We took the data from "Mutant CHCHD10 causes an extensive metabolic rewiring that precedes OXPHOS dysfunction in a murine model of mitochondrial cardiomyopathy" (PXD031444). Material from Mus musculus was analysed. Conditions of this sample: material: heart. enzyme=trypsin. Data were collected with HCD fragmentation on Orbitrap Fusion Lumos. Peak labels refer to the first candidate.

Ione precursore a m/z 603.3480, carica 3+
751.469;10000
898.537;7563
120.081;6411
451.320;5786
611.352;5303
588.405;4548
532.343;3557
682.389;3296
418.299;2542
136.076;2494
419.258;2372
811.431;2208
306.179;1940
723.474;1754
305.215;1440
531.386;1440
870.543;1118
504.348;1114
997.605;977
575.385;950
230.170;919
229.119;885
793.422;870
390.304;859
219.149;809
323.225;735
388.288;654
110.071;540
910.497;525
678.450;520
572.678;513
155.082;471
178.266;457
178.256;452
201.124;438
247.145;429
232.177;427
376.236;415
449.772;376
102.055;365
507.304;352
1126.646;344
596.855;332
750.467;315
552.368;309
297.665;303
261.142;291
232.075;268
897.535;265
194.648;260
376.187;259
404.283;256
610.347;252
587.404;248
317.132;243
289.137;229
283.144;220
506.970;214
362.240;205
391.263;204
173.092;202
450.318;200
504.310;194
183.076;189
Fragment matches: 451.320 (y1 +K[TMTpro]) | 611.352 (y2 +C[Carbamidomethyl]) | 306.179 (y2²⁺) | 682.389 (y3 +A) | 811.431 (y4 +E) | 910.497 (y5 +V) | 418.299 (b1 +[TMTpro]-I) | 531.386 (b2 +I) | 588.405 (b3 +G) | 751.469 (b4 +Y) | 898.537 (b5 +F) | 997.605 (b6 +V) | 1126.646 (b7 +E) | 297.665 (y2-NH3²⁺) | 793.422 (y4-H2O) | 390.304 (a1) | 723.474 (a4) | 870.543 (a5) | 201.124 (internal-VE-CO) | 219.149 (internal-FV-CO) | 229.119 (internal-VE) | 232.075 (internal-AC[Carbamidomethyl]) | 247.145 (internal-FV) | 376.187 (internal-FVE) | 102.055 (immonium E) | 120.081 (immonium F) | 136.076 (immonium Y) | 305.215 (cleaved tag)
ID: [TMTpro]-IIGYFVEAC[Carbamidomethyl]K[TMTpro], 0.99
Calculated mass: 1807.0199 Da
Backbone bonds with an ion: 9 of 9
Protein: Titin (Ttn, A2ASS6)
Order not fixed by the main ion series: none